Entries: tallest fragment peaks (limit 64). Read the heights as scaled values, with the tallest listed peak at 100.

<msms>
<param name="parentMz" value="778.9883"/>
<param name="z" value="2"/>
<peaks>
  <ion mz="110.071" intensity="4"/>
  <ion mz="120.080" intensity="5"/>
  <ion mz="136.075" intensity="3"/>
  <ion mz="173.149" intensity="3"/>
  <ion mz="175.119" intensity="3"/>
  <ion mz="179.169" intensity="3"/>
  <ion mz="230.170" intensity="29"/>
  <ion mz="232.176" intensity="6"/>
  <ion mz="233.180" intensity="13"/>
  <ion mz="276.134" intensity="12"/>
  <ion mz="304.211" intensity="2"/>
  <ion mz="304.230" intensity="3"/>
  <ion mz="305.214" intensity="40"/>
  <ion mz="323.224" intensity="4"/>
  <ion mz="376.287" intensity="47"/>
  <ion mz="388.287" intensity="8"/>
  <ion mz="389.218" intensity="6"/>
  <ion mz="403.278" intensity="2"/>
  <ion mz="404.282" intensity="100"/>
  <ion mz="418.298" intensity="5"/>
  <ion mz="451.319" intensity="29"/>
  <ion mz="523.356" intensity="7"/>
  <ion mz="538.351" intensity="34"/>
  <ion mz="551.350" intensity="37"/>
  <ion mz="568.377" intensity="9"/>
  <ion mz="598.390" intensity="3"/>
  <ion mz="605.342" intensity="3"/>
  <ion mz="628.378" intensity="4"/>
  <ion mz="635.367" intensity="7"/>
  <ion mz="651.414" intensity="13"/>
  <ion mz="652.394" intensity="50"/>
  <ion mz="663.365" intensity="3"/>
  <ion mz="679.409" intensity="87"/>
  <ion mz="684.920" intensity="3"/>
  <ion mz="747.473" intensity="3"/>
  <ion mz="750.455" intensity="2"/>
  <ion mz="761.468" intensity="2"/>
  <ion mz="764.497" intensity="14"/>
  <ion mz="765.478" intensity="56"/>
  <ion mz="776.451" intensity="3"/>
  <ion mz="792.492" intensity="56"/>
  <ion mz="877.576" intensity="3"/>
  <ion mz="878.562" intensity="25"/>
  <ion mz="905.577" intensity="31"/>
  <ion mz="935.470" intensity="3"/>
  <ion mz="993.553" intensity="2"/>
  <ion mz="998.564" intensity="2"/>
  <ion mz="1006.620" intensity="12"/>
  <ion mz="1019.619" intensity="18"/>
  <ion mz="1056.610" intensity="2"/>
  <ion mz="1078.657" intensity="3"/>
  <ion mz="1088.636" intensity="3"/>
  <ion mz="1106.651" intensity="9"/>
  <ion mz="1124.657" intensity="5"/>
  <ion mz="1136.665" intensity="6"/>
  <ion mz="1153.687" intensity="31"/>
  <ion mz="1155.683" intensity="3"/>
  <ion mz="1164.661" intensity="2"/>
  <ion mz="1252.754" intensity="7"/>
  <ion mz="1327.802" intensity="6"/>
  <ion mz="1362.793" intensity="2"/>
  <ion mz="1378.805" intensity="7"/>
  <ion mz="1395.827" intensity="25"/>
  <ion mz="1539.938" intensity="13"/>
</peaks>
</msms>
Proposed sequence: (tmtpro)-VFQILNSK(tmtpro)
Assignment confidence: 99%
Calculated monoisotopic mass: 1555.9583 Da; Cleavages seen: 7 of 7; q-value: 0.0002; Protein match: Fatty acyl-CoA reductase 2 (Far2, Q7TNT2); Organism: Mus musculus; Observed mass: 1555.962 Da; Residues whose order the peaks leave open: none
Fragment assignments:
- 451.319: y1+
- 538.351: y2+
- 652.394: y3+
- 765.478: y4+
- 878.562: y5+
- 1006.620: y6+
- 1153.687: y7+
- 404.282: b1+
- 551.350: b2+
- 679.409: b3+
- 792.492: b4+
- 905.577: b5+
- 1019.619: b6+
- 1106.651: b7+
- 635.367: y3-NH3+
- 747.473: y4-H2O+
- 1136.665: y7-NH3+
- 1088.636: b7-H2O+
- 376.287: a1+
- 523.356: a2+
- 651.414: a3+
- 764.497: a4+
- 877.576: a5+
- 1078.657: a7+
- 276.134: int FQ
- 389.218: int FQI
- 120.080: Imm-F
- 305.214: tag ion

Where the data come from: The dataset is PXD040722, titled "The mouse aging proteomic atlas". The sample material stems from Mus musculus. Tissue pulverised in liquid nitrogen; whole-tissue lysate in Laemmli buffer or low-soluble fraction after SDS/water washes; S-Trap trypsin digestion, TMT16plex labelling, high-pH RP fractionation; nano-LC C18 on Orbitrap Fusion Lumos, positive DDA. Recorded for this sample: strain: C57BL/6J; genotype: wild type; mixed in run: ages 6, 15, 24 and 30 months. Protein digestion was performed with trypsin. MS/MS acquired on Orbitrap Fusion Lumos.